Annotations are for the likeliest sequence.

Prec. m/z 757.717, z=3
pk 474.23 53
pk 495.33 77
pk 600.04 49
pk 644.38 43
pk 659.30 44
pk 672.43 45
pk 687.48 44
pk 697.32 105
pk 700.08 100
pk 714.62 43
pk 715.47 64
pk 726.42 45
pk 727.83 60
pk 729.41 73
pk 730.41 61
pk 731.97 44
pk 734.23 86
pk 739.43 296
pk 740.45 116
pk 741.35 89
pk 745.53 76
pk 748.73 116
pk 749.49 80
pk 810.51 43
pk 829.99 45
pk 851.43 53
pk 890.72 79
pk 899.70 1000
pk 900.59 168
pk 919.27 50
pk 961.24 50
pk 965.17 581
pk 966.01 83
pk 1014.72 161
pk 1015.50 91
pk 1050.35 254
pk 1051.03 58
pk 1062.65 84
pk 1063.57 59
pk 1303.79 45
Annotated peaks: 495.33 [y4+]; 697.32 [y6+]; 810.51 [y7+]; 899.70 [y16++]; 965.17 [y17++]; 1014.72 [y18++]; 1050.35 [y19++]; 734.23 [y20+++]; 474.23 [b5+]
Call: ATAVMPDGQFKDLSLSDYKGK
Estimated probability: 90%
Mods: none
Calculated mass: 2270.1253 Da
Source protein: Peroxiredoxin-1 (PRDX1, A0A8P0N7B2)
Position in protein: 17-37
Taxon: Canis lupus
Residues whose order the peaks leave open: P6-S14, S16-D17, Y18-K21

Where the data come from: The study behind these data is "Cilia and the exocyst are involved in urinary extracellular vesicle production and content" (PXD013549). The sample was sourced from Canis lupus familiaris. The study asks how the exocyst subunit Exoc5, needed for ciliogenesis, affects the number and protein content of extracellular vesicles released by kidney tubule (MDCK) cells. Vesicles from control, Exoc5 knockdown and EXOC5 overexpressing MDCK cells, each in triplicate, were analysed by shotgun proteomics. EVs from conditioned medium isolated by differential ultracentrifugation (143,000 x g); reduced, alkylated, trypsin-digested with deoxycholate, Strata-X cleanup; nano-LC C18 5–50% acetonitrile gradient on Orbitrap Elite. Conditions of this sample: strain: MDCK; material: extracellular vesicles from conditioned medium; medium: MEM with 5% exosome-depleted FBS; extract: ultracentrifugation pellet, tryptic digest. Enzyme: trypsin. Spectra were acquired on LTQ Orbitrap Elite. Fragments were measured at unit resolution, so match them within 0.5 m/z.